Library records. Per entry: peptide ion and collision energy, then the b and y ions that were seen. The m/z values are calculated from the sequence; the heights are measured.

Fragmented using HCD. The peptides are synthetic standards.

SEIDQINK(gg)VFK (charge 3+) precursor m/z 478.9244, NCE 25
BEGIN PEAKS
147.113:190 "y(1)"
217.082:740 "b(2)"
294.181:250 "y(2)"
330.166:60 "b(3)"
393.250:150 "y(3)"
431.761:70 "y(6)^2"
445.193:40 "b(4)"
495.790:180 "y(7)^2"
553.304:410 "y(8)^2"
573.251:150 "b(5)"
609.846:1000 "y(9)^2"
635.388:210 "y(4)"
674.367:40 "y(10)^2"
686.336:50 "b(6)"
749.430:650 "y(5)"
862.515:230 "y(6)"
990.573:100 "y(7)"
1105.600:120 "y(8)"
END PEAKS

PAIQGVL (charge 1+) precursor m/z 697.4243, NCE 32
BEGIN PEAKS
132.102:70 "y(1)"
169.097:1000 "b(2)"
231.170:50 "y(2)"
282.181:650 "b(3)"
288.192:30 "y(3)"
410.240:600 "b(4)"
416.250:230 "y(4)"
467.261:540 "b(5)"
529.334:50 "y(5)"
566.330:450 "b(6)"
END PEAKS

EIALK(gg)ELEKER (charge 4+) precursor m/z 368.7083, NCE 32
BEGIN PEAKS
175.119:530 "y(1)"
243.134:90 "b(2)"
304.162:320 "y(2)"
337.695:220 "y(5)^2"
402.217:300 "y(6)^2"
432.257:740 "y(3)"
523.285:490 "y(7)^2"
561.299:790 "y(4)"
579.828:160 "y(8)^2"
615.346:60 "y(9)^2"
674.383:920 "y(5)"
803.426:1000 "y(6)"
END PEAKS

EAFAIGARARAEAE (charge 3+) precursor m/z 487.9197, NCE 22
BEGIN PEAKS
148.060:60 "y(1)"
201.087:50 "b(2)"
437.230:20 "y(8)^2"
465.741:1000 "y(9)^2"
522.291:640 "b(10)^2"
557.809:700 "b(11)^2"
631.336:440 "y(12)^2"
657.849:10 "b(13)^2"
666.855:40 "y(13)^2"
END PEAKS

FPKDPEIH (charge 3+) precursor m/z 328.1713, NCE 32
BEGIN PEAKS
156.077:1000 "y(1)"
244.629:10 "b(4)^2"
245.128:20 "b(2)"
248.132:50 "y(4)^2"
269.161:310 "y(2)"
369.693:40 "y(6)^2"
398.203:60 "y(3)"
418.219:40 "y(7)^2"
488.250:20 "b(4)"
495.256:400 "y(4)"
610.283:100 "y(5)"
738.378:70 "y(6)"
END PEAKS